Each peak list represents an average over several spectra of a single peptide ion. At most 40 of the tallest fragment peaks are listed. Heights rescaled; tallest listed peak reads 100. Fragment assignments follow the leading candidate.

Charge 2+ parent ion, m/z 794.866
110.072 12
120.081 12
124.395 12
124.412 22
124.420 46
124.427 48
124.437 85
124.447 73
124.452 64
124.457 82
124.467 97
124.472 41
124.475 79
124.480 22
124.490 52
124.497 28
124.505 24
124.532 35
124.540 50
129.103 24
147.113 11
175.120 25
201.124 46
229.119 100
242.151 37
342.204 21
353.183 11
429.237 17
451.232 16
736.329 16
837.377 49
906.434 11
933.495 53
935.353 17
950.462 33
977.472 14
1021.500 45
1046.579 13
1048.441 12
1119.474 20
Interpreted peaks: 175.120: y1, 451.232: y3, 935.353: y7, 1048.441: y8, 1119.474: y9, 229.119: b2, 342.204: b3, 736.329: y6-H3PO4, 837.377: y7-H3PO4, 950.462: y8-H3PO4, 1021.500: y9-H3PO4, 201.124: a2, 120.081: immonium F
Best match: VELQALTT[+79.9663]SDFER, about even; VELQALTTS[+79.9663]DFER, about even
Protein: ATP-dependent protease ATPase subunit HslU (hslU, P0A6H5) | Protein positions: 330-342 | Organism: Escherichia coli

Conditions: The specimen is from Escherichia coli. The experiment used HCD for fragmentation.